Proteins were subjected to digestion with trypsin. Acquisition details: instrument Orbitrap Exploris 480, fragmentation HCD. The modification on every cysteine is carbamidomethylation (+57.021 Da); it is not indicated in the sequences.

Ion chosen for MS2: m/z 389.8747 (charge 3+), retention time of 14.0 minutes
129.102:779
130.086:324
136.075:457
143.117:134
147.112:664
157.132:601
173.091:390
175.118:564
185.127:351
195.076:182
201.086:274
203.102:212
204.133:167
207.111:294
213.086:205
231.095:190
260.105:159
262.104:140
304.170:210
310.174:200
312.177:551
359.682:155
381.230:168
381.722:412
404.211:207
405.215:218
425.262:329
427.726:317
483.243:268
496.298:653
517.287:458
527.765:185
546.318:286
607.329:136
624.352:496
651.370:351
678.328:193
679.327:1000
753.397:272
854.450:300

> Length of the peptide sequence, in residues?
Residues: 10.

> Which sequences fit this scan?
1. LAETEQAIHR [secure, 99%]

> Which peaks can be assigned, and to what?
496.298 is y4+; 157.132 is a2+; 175.118 is y1+; 312.177 is y2+; 624.352 is y5+; 185.127 is b2+; 425.262 is y3+; 427.726 is y7++; 854.450 is y7+; 753.397 is y6+; 483.243 is y8-H2O++; 304.170 is y5-NH3++; 527.765 is y9++; 607.329 is y5-NH3+

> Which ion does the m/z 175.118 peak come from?
Ion y1+ is the peak at m/z 175.118: the last residue (R), charge 1+.